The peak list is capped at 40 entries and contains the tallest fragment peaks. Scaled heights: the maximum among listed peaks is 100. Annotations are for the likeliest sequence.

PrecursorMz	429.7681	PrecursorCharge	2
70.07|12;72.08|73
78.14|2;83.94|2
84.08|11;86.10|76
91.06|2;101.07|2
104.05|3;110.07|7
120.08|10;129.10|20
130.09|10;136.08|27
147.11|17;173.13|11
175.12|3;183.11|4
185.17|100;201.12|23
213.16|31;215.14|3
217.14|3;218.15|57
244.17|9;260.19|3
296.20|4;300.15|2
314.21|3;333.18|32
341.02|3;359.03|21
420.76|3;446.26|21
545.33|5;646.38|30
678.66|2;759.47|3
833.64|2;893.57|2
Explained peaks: 147.11 (y1 +K), 218.15 (y2 +A), 333.18 (y3 +N[Deamidated]), 446.26 (y4 +I), 545.33 (y5 +V), 646.38 (y6 +T), 759.47 (y7 +L), 213.16 (b2 +VL), 314.21 (b3 +T), 129.10 (y1-H2O), 130.09 (y1-NH3), 201.12 (y2-NH3), 296.20 (b3-H2O), 185.17 (a2), 420.76 (prec-H2O++), 215.14 (int(LT)), 300.15 (int(IN[Deamidated]A)), 72.08 (imm. V), 84.08 (imm. K-NH3), 86.10 (imm. L/I)
ID: VLTVIN[Deamidated]AK
Reliability: 0.99
Competing matches: none
Modified residues: deamidation on N6 | Molecular formula: C39H71N9O12 | Precursor mass error: -0.7 ppm | Matched intensity: 80%

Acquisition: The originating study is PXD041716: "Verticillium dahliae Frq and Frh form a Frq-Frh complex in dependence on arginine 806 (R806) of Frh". This one is from Verticillium dahliae JR2. Recorded for this sample: strain: JR2; material: mycelium; medium: simulated xylem medium; time: 2 days; extract: GFP pull-down eluate. Digestion enzyme: trypsin. Acquired on Q Exactive HF. The peak lists were processed by MaxQuant, which moves fragments of known charge to their 1+ m/z.